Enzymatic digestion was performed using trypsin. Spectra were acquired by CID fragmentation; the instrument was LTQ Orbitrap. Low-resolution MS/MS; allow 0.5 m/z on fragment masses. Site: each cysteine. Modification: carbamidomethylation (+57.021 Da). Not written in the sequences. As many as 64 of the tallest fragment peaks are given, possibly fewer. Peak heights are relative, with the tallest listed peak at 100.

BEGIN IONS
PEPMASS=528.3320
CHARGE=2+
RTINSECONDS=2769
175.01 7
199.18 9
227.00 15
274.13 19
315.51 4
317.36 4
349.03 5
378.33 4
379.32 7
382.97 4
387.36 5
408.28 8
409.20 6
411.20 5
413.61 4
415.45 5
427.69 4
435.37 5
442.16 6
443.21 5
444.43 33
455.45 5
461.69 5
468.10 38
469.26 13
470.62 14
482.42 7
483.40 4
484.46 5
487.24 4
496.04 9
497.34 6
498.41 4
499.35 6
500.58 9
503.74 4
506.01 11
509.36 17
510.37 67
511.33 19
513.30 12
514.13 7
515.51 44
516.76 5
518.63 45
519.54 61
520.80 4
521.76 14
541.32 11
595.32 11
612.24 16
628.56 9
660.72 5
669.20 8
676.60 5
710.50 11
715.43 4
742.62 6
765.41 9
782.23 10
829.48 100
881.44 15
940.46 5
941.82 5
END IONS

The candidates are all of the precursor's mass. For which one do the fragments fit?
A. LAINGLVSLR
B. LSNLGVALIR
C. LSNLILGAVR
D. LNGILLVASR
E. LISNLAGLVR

LISNLAGLVR, candidate E.

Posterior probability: 99%
Peak identities: 175.01 (y1); 199.18 (a2); 227.00 (b2); 274.13 (y2); 387.36 (y3); 411.20 (b4-NH3); 444.43 (y4); 513.30 (a5); 515.51 (y5); 519.54 (precursor-H2O²⁺); 541.32 (b5); 595.32 (b6-NH3); 612.24 (b6); 628.56 (y6); 765.41 (b8-NH3); 782.23 (b8); 829.48 (y8); 881.44 (b9)